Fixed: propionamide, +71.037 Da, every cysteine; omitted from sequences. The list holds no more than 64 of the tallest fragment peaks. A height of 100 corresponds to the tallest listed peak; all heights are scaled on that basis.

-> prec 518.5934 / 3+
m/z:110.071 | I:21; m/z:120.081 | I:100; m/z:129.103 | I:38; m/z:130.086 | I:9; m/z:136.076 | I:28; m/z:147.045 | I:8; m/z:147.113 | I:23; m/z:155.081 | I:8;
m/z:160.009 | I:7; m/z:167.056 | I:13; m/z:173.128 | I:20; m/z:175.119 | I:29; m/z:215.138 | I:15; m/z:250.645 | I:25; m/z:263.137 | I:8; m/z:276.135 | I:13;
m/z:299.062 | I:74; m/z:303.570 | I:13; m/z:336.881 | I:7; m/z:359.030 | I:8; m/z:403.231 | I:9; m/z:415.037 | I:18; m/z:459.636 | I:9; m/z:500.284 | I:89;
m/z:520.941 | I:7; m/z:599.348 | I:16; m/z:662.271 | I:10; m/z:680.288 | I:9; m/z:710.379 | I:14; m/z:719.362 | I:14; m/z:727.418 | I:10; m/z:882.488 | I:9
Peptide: QFTDSTFQVPVQ[Deamidated]R (prob. 98%)
Modified residues: deamidation on Q12 | Chemical formula: C69H104N18O23 | Calculated mass: 1552.7522 Da | Mass error: +4.0 ppm | Share of listed intensity explained: 46% | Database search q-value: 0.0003 | Protein: ferroxidase (CP, A0AAA9T0U0) | Organism: Bos taurus | Observed mass: 1552.758 Da
Annotated peaks: 120.081 immonium F, 500.284 y4, 175.119 y1, 250.645 y4++, 599.348 y5, 710.379 y6-NH3, 276.135 b2, 727.418 y6, 403.231 y3, 680.288 b6

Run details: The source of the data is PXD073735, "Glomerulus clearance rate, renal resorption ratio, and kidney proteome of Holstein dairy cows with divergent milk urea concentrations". The sample comes from Bos taurus. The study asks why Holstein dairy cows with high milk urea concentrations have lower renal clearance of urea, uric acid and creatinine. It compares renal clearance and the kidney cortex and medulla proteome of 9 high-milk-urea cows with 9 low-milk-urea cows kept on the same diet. The sample: strain: German Holstein; material: kidney cortex and medulla; medium: total mixed ration, 15% crude protein. Digestion protease: trypsin. Run on Q Exactive HF.